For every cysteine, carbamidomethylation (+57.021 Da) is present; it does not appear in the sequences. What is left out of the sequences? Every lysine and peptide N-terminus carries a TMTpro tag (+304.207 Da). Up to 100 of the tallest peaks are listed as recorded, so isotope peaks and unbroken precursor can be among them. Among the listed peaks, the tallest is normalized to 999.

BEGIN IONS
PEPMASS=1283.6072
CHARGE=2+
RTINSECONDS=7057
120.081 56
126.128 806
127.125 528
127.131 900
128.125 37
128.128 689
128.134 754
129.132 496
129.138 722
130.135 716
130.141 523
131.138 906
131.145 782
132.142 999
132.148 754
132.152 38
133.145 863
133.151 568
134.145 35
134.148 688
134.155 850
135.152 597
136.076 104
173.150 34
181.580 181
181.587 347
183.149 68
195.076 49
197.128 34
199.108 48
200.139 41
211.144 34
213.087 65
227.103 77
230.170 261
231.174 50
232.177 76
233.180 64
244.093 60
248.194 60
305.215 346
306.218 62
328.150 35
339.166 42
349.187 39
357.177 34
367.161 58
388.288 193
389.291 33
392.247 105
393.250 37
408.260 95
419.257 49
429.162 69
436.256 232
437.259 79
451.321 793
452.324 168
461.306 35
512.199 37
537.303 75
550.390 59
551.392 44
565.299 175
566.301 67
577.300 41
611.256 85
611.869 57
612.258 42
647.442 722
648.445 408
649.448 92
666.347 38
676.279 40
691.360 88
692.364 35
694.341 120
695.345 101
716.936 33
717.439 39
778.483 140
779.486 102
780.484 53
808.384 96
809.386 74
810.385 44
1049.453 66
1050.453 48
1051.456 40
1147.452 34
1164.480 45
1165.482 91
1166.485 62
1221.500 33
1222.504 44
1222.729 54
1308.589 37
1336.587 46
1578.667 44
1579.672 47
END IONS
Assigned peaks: 451.321 [y1 +K], 550.390 [y2 +V], 647.442 [y3 +P], 778.483 [y4 +M], 436.256 [b1 +M], 565.299 [b2 +E], 694.341 [b3 +E], 808.384 [b4 +N], 1049.453 [b7-H3PO4], 1164.480 [b8-H3PO4], 1221.500 [b9-H3PO4], 408.260 [a1], 537.303 [a2], 666.347 [a3], 339.166 [internal-LEN-H2O], 357.177 [internal-LEN], 305.215 [intact tag], 126.128 [reporter], 127.125 [reporter], 127.131 [reporter], 128.125 [reporter], 128.128 [reporter], 128.134 [reporter], 129.132 [reporter], 129.138 [reporter], 130.135 [reporter], 130.141 [reporter], 131.138 [reporter], 131.145 [reporter], 132.142 [reporter], 132.148 [reporter], 132.152 [reporter], 133.145 [reporter], 133.151 [reporter], 134.145 [reporter], 134.148 [reporter], 134.155 [reporter], 135.152 [reporter], 306.218 [intact tag 13C], 437.259 [b1 13C], 452.324 [y1 13C], 551.392 [y2 13C], 566.301 [b2 13C], 648.445 [y3 13C], 649.448 [y3 13C2], 695.345 [b3 13C], 779.486 [y4 13C], 780.484 [y4 13C2], 809.386 [b4 13C], 810.385 [b4 13C2], 1050.453 [b7-H3PO4 13C], 1051.456 [b7-H3PO4 13C2], 1222.504 [b9-H3PO4 13C]
Possible sequences:
  MEENGS[Phospho]DDGLENIMPVK | 0.99
PTMs: phosphorylation on S6; Formula: C92[13C]14H175N22[15N]4O40PS2; Calculated mass: 2565.1989 Da; Explained intensity: 84%; Cleavages seen: 8 of 16; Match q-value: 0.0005; Organism: Plasmodium falciparum

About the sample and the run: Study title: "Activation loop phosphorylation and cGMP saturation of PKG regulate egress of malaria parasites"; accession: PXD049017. The specimen is from Plasmodium falciparum 3D7. Protease for the digest: trypsin. These are HCD spectra acquired on Orbitrap Eclipse.